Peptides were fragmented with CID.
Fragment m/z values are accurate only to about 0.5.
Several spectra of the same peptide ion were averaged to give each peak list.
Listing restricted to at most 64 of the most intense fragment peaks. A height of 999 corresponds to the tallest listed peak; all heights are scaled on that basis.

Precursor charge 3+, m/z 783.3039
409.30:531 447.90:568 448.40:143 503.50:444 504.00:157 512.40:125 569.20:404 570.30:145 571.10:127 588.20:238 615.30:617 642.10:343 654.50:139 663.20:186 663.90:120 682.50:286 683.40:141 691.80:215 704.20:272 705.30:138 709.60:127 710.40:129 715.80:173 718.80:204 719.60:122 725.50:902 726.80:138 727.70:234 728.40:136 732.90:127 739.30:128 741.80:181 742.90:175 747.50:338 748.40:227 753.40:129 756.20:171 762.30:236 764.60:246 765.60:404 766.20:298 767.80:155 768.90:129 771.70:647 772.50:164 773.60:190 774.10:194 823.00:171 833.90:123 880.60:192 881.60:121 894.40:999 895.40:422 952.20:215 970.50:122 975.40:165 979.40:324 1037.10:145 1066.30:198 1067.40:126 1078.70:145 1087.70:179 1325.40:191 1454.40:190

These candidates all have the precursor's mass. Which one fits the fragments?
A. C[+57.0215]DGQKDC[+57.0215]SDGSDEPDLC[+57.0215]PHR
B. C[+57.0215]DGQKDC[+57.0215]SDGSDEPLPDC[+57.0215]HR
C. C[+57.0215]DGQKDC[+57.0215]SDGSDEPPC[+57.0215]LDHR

A fits best. Series b and y, matched ions: 20 for A, 16 for B and 15 for C.

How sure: 99%
Peak assignments:
- y3 or y10^3, 409.30
- y7^2, 447.90
- y8^2, 512.40
- y4, 569.20
- y4+i, 570.30
- y11^2, 642.10
- b12^2, 663.20
- b6, 704.20
- b6+i, 705.30
- b13-H2O^2, 718.80
- b19^3, 725.50
- b13^2, 727.70
- y14^2, 823.00
- b15^2, 833.90
- y15^2, 880.60
- y7, 894.40
- y7+i, 895.40
- b17^2, 970.50
- y18^2, 1037.10
- b9, 1066.30
- b9+i, 1067.40
- b19^2, 1087.70
- b12, 1325.40
- b13, 1454.40